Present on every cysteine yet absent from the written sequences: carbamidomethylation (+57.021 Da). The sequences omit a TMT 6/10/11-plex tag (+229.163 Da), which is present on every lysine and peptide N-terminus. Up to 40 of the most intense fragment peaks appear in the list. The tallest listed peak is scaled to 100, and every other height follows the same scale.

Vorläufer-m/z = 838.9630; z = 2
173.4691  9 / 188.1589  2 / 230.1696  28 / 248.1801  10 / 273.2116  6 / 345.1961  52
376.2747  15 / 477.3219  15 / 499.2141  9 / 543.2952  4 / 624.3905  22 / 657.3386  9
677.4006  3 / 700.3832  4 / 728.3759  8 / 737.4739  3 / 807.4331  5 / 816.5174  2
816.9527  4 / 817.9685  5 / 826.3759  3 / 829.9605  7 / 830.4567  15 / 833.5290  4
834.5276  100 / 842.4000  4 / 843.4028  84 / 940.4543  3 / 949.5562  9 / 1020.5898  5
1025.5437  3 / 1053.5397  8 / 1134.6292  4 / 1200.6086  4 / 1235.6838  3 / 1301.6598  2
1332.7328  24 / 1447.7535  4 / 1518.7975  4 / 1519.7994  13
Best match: DPTNADPIFTK
Probability correct: 99%
Mods: only the fixed ones
Chemical formula: C70[13C]8H123N15[15N]2O23
Theoretical neutral mass: 1675.9187 Da
Precursor error: -4.3 ppm
Cleavages seen: 10 of 10
Source protein: Guanine nucleotide exchange factor synembryn-like protein (CTHT_0058870, G0SCZ0)
Residues: 21-31
Taxon: Chaetomium thermophilum
Residues the ladder does not order: none
Fragment ions:
173.4691  9 ? / 188.1589  2 ? / 230.1696  28 tag ion / 248.1801  10 ? / 273.2116  6 ? / 345.1961  52 b1
376.2747  15 y1 / 477.3219  15 y2 / 499.2141  9 internal PTNAD / 543.2952  4 b3 / 624.3905  22 y3 / 657.3386  9 b4
677.4006  3 ? / 700.3832  4 a5 / 728.3759  8 b5 / 737.4739  3 y4 / 807.4331  5 ? / 816.5174  2 y5-H2O
816.9527  4 ? / 817.9685  5 ? / 826.3759  3 b6-NH3 / 829.9605  7 precursor-H2O²⁺ / 830.4567  15 precursor-NH3²⁺ / 833.5290  4 ?
834.5276  100 y5 / 842.4000  4 ? / 843.4028  84 b6 / 940.4543  3 b7 / 949.5562  9 y6 / 1020.5898  5 y7
1025.5437  3 a8 / 1053.5397  8 b8 / 1134.6292  4 y8 / 1200.6086  4 b9 / 1235.6838  3 y9 / 1301.6598  2 b10
1332.7328  24 y10 / 1447.7535  4 ? / 1518.7975  4 ? / 1519.7994  13 ?

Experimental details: The sample analysed here came from Thermochaetoides thermophila. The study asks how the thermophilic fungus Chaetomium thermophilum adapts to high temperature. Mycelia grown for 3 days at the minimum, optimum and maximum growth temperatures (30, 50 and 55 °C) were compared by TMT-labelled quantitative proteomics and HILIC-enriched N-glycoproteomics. The sample: strain: CGMCC 3.17990; material: mycelium; medium: CCM medium; time: 3 days growth; temperature: 30, 50 and 55 °C mixed in one TMT set; fraction: 16. Enzyme used for proteolysis: trypsin. For these measurements the instrument was Q Exactive Plus and fragmentation was done by HCD.